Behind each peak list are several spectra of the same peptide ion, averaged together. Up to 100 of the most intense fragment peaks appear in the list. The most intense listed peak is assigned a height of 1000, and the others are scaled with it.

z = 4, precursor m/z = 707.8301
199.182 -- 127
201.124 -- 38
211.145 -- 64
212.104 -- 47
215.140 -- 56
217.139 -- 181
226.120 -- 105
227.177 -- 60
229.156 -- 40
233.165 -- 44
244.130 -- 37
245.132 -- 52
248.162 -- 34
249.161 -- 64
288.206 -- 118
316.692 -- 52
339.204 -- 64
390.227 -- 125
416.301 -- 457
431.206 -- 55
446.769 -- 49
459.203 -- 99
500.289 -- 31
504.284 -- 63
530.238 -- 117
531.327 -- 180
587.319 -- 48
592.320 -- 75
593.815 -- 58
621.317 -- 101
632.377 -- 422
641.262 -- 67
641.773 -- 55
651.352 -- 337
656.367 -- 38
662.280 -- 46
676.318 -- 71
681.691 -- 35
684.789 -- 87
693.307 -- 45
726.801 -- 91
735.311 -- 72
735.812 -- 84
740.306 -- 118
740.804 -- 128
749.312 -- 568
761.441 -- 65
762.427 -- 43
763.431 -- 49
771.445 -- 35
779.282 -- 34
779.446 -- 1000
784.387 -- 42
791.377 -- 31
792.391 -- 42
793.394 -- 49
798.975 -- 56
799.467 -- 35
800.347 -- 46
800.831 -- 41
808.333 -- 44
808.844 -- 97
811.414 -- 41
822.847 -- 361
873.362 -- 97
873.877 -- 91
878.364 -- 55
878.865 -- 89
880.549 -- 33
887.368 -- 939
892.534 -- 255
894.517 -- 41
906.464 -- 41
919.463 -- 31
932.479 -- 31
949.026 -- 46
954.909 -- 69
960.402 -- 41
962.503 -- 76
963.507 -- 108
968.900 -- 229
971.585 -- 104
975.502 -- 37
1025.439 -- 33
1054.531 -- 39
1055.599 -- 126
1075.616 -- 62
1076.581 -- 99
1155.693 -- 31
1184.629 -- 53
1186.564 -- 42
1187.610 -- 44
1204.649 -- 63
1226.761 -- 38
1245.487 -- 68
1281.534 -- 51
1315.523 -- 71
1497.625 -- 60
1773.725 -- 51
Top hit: SSFHAYGREMDSEFEYLFTDLRK
ID confidence: leaning
Alternative assignments: SSFHAYGREMDSEFEYIFTDLRK [doubtful]
Fragment assignments under the best match: 779.446 y6 | 887.368 b15(2+) | 749.312 b13(2+) | 416.301 y3 | 632.377 y5 | 822.847 b14(2+) | 892.534 y7 | 968.900 b16(2+) | 531.327 y4 | 740.804 b13-NH3(2+) | 1055.599 y8 | 390.227 y6(2+) | 740.306 b13-H2O(2+) | 530.238 b5 | 459.203 b4 | 878.865 b15-NH3(2+) | 684.789 b12(2+) | 761.441 y6-H2O | 1497.625 b13 | 431.206 a4 | 878.364 b15-H2O(2+) | 1184.629 y9 | 316.692 y5(2+) | 1281.534 b11 | 1773.725 b15 | 446.769 y7(2+) | 693.307 b6 | 762.427 y6-NH3 | 1025.439 b17(2+)

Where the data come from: The specimen is from Escherichia coli. The spectra were recorded with HCD fragmentation.